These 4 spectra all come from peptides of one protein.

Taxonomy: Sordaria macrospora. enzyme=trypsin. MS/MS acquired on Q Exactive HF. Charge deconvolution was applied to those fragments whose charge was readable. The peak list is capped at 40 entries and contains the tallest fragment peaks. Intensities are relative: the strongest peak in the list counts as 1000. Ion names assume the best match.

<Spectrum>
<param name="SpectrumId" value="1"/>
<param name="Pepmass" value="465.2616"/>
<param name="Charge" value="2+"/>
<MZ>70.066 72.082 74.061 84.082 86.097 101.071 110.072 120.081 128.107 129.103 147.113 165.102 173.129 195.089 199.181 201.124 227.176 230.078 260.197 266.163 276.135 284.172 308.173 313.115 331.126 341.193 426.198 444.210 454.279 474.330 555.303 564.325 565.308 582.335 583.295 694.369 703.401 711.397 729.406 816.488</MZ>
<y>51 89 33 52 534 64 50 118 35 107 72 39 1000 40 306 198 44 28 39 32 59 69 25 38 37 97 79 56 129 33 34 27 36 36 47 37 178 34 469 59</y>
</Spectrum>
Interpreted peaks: [(72.082, "imm V"), (74.061, "a1"), (84.082, "imm K-NH3"), (86.097, "imm L/I"), (101.071, "imm Q"), (110.072, "imm H"), (120.081, "imm F"), (129.103, "y1-H2O"), (147.113, "y1"), (173.129, "a2"), (195.089, "int GH"), (201.124, "b2"), (266.163, "y2-H2O"), (276.135, "int FQ"), (284.172, "y2"), (308.173, "int LGH"), (341.193, "y3"), (454.279, "y4"), (565.308, "y5-NH3"), (582.335, "y5"), (729.406, "y6")]
Proposed peptides:
1. TVFQLGHK 0.99

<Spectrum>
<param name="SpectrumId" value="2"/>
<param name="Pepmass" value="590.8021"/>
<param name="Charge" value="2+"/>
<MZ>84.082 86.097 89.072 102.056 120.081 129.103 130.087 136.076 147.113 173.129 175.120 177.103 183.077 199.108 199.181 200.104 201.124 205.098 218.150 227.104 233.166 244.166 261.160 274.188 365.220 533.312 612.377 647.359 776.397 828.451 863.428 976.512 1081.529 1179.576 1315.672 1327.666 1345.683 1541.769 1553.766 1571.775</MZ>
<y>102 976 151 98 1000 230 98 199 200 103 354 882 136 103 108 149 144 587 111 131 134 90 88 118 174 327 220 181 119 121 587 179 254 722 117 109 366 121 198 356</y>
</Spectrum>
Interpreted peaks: [(84.082, "imm K-NH3"), (86.097, "imm L/I"), (102.056, "imm E"), (120.081, "imm F"), (129.103, "y1-H2O"), (130.087, "y1-NH3"), (147.113, "y1"), (177.103, "a2"), (201.124, "y2-NH3"), (205.098, "b2"), (218.150, "y2"), (233.166, "int FL-CO"), (261.160, "int FL"), (365.220, "y3"), (533.312, "y5"), (647.359, "y6"), (776.397, "y7"), (863.428, "y8"), (976.512, "y9")]
Proposed peptides:
1. GFLSENPAFAK 0.99

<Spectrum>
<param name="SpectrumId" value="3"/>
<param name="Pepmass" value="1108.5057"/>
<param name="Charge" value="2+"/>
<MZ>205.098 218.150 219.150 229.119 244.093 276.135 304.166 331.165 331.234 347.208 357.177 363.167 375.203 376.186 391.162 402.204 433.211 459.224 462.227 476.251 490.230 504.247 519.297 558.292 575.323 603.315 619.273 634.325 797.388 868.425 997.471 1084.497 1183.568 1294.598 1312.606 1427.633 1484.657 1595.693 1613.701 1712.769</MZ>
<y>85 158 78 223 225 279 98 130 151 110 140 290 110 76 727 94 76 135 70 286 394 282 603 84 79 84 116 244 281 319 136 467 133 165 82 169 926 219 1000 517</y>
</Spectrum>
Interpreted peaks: [(205.098, "int GF"), (218.150, "y2"), (229.119, "b2"), (244.093, "int DAG"), (276.135, "int AGF"), (304.166, "int GFV"), (331.234, "y3"), (357.177, "b4"), (375.203, "int AGFV"), (376.186, "int FVE"), (391.162, "int DAGF"), (433.211, "int GFVE"), (476.251, "a5"), (504.247, "b5"), (519.297, "y5"), (575.323, "a6"), (603.315, "b6"), (634.325, "y6"), (797.388, "y7"), (868.425, "y8"), (997.471, "y9"), (1084.497, "y10"), (1183.568, "y11"), (1294.598, "y12-H2O"), (1312.606, "y12"), (1427.633, "y13"), (1484.657, "y14"), (1595.693, "y15-H2O"), (1613.701, "y15"), (1712.769, "y16")]
Proposed peptides:
1. IDAGFVEGDT[Formyl]VSEAYDGMIAK 0.90

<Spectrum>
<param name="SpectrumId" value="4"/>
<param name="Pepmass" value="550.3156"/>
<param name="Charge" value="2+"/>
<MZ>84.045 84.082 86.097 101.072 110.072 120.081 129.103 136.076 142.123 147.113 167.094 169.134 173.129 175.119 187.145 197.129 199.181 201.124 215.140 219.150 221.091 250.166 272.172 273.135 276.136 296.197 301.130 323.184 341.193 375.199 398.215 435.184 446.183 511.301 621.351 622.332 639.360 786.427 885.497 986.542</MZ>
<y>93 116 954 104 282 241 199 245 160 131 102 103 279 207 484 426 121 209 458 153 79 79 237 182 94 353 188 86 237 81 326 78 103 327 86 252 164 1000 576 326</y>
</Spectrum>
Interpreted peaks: [(84.045, "imm Q-NH3"), (84.082, "imm K-NH3"), (86.097, "imm L/I"), (101.072, "imm Q"), (110.072, "imm H"), (120.081, "imm F"), (129.103, "y1-H2O"), (147.113, "y1"), (173.129, "int TV-CO"), (187.145, "a2"), (197.129, "b2-H2O"), (201.124, "int TV"), (215.140, "b2"), (276.136, "int FQ"), (296.197, "b3-H2O"), (323.184, "y2-H2O"), (341.193, "y2"), (398.215, "y3"), (511.301, "y4"), (622.332, "y5-NH3"), (639.360, "y5"), (786.427, "y6"), (885.497, "y7"), (986.542, "y8")]
Proposed peptides:
1. LTVFQLGH[Carbamidomethyl]K 0.90

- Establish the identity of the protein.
  Uncharacterized protein (SMACR_01282, A0A8S8ZXI4).

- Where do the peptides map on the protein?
  GFLSENPAFAK (131-141), IDAGFVEGDTVSEAYDGMIAK (424-444), LTVFQLGHK (639-647), TVFQLGHK (640-647).

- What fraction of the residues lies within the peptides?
  6% coverage, from 41 of 743 residues.